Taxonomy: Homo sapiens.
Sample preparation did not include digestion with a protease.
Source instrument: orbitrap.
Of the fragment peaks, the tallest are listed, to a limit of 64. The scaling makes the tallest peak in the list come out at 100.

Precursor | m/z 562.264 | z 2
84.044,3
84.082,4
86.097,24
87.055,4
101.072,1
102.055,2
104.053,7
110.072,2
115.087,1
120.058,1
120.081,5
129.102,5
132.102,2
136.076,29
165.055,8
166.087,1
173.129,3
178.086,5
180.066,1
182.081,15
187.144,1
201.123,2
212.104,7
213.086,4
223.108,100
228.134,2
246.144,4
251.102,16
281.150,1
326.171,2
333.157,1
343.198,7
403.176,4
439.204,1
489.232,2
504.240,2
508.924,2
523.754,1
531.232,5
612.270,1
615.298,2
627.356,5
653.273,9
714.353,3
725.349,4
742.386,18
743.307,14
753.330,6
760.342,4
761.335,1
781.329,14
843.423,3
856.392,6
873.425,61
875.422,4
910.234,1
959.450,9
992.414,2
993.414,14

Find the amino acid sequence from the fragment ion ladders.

Taking the precursor at m/z 562.264 with its charge of 2+, we get a neutral mass of 1122.513 Da.

With water plus a proton (19.018) as the starting point, the y ladder from the C-terminus reads:
y1 132.102: +113.084 = L/I
y2 246.144: +114.042 = N
y3 343.198: +97.054 = P
y5 627.356: +284.158 = a gap (could be Q + R, in either order)
y6 742.386: +115.030 = D
y7 873.425: +131.039 = M
Last y -> MH+ (whole peptide): 250.10 = a gap (could be C + F, or S + Y, in either order)

The b ladder begins at 1.007 (a proton) and is read from the N-terminus:
b2 251.102: +250.095 = a gap (could be C + F, or S + Y, in either order)
b(n) 653.273: +402.171 = a stretch of undetermined residues
b(n) 781.329: +128.056 = Q
b(n) 992.414: +211.085 = a gap (could be N + P, in either order)
The gap from the last b ion to the whole peptide (MH+, less water) is 113.10, which corresponds to L/I

Between the cleavages of b 653.273 and y 627.356, by the precursor mass: 156.10 = R

What the steps support is (250.095 Da)MDRQPNL; they leave the rest open. Any L could be I.

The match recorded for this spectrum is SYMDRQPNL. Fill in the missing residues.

SY accounts for the 250.095 gap (calc. 250.095).
The whole peptide comes to 1122.513 Da, against 1122.513 measured.

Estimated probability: 0.99
Assignments:
| m/z | ion |
|---|---|
| 223.108 | a2 |
| 873.425 | y7 |
| 136.076 | immonium Y |
| 86.097 | immonium L/I |
| 742.386 | y6 |
| 251.102 | b2 |
| 781.329 | b6 |
| 653.273 | b5 |
| 343.198 | y3 |
| 104.053 | immonium M |
| 212.104 | PN internal |
| 856.392 | y7-17 |
| 753.330 | a6 |
| 627.356 | y5 |
| 531.232 | MDRQ internal |
| 87.055 | immonium N |
| 725.349 | y6-17 |
| 246.144 | y2 |
| 403.176 | MDR internal |
| 84.044 | immonium Q-17 |
| 992.414 | b8 |
| 132.102 | y1 |
| 228.134 | y2-18 |
| 326.171 | y3-17 |
| 101.072 | immonium Q |